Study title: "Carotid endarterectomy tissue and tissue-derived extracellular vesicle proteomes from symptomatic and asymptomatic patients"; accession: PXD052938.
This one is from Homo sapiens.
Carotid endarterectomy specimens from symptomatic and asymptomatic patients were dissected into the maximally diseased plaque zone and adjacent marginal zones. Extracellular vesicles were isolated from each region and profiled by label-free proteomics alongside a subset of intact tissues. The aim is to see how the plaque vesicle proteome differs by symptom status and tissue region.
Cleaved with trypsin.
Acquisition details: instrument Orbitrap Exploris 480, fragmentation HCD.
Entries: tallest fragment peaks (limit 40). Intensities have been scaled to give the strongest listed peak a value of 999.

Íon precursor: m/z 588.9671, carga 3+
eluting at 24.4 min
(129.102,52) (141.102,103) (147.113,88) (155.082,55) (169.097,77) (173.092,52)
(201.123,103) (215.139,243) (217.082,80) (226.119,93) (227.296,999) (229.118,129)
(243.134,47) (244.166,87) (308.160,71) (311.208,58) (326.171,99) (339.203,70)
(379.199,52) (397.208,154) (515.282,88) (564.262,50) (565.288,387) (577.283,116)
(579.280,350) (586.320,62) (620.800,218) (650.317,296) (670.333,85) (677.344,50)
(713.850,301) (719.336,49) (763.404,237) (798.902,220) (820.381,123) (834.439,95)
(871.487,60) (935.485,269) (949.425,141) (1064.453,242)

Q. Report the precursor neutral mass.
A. 1763.879 Da, where the mass equals 3 times (m/z − 1.00728).

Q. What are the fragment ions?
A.
m/z 129.102: y1-H2O
m/z 141.102: a2
m/z 147.113: y1
m/z 169.097: b2
m/z 226.119: b3
m/z 311.208: a4
m/z 339.203: b4
m/z 564.262: y6
m/z 565.288: y18+++
m/z 577.283: y12++
m/z 620.800: y13++
m/z 670.333: y14++
m/z 677.344: y7
m/z 713.850: y15++
m/z 798.902: y17++

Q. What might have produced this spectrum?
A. APGLSVSGPQGHLESGSGK [99%]